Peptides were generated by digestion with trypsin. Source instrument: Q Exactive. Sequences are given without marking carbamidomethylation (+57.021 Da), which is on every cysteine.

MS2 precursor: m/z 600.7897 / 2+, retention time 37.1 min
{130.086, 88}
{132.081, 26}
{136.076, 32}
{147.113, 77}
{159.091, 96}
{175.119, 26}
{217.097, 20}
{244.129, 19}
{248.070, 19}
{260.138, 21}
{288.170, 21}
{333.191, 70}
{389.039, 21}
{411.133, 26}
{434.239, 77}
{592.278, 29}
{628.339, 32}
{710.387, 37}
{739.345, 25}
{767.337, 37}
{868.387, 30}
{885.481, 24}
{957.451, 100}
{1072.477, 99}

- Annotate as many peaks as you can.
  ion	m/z
y1 +K	147.113
y2 +W	333.191
y3 +T	434.239
y5 +YL	710.387
y7 +SC	957.451
y8 +D	1072.477
b2 +KD	244.129
b6	767.337
b7 +T	868.387
y1-NH3	130.086
a6	739.345
precursor-NH3 2+	592.278
SC internal	248.070
SCY internal	411.133
imm(Y)	136.076
imm(W)	159.091

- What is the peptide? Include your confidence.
  1. KDSCYLTWK (prob. 0.99)

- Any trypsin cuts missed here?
  The enzyme failed to cut after K1, giving a count of 1.

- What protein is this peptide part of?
  Titin (Ttn, A2ASS6), residues 19112 to 19120.